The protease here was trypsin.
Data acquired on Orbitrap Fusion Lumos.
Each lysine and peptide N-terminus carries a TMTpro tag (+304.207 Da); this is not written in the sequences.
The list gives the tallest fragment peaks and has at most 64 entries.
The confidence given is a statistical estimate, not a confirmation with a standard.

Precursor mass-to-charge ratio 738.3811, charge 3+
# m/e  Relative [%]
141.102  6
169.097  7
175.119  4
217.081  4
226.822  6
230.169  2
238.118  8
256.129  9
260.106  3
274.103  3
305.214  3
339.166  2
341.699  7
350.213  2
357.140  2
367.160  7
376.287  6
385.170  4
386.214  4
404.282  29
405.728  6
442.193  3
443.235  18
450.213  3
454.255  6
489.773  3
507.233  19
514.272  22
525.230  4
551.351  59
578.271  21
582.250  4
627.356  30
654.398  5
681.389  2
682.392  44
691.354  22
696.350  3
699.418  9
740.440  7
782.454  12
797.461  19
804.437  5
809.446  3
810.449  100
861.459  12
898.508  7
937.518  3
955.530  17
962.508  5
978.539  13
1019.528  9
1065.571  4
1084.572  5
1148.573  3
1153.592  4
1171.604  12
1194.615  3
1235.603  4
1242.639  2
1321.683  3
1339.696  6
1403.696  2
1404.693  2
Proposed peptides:
* VFMQPASEGTGIIAGGAM(ox)R (confidence 99%)
Modifications: oxidation on M18; Chemical formula: C89[13C]7H158N24[15N]2O29S2; Theoretical neutral mass: 2212.1305 Da; Error: -4.1 ppm; Matched intensity: 88%; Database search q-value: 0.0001; Precursor neutral mass: 2212.121 Da; Order not fixed by the main ion series: P5-A6, G16-M18
Fragment annotation:
b4 810.449
b2 551.351
b3 682.392
y7-CH4SO 627.356
b1 404.282
y7 691.354
y6-CH4SO 514.272
y6 578.271
y5 507.233
y9-CH4SO 797.461
y5-CH4SO 443.235
y11-CH4SO 955.530
b6 978.539
y13-CH4SO 1171.604
y9 861.459
a4 782.454
internal PAS 256.129
y11 1019.528
internal PAS-H2O 238.118
internal PA 169.097
y10-CH4SO 898.508
y8-CH4SO 740.440
a1 376.287
y15-CH4SO 1339.696
internal PA-CO 141.102
a3 654.398
y12-CH4SO 1084.572
y10 962.508
y8 804.437
y13 1235.603
internal PASE 385.170
b7 1065.571
y1 175.119
y4-CH4SO 386.214
internal SE 217.081
internal SEG 274.103
y4 450.213
internal MQ 260.106
internal PASEG 442.193
tag ion 305.214
b8 1194.615
y12 1148.573
y14-CH4SO 1242.639
y15+i 1404.693
y15 1403.696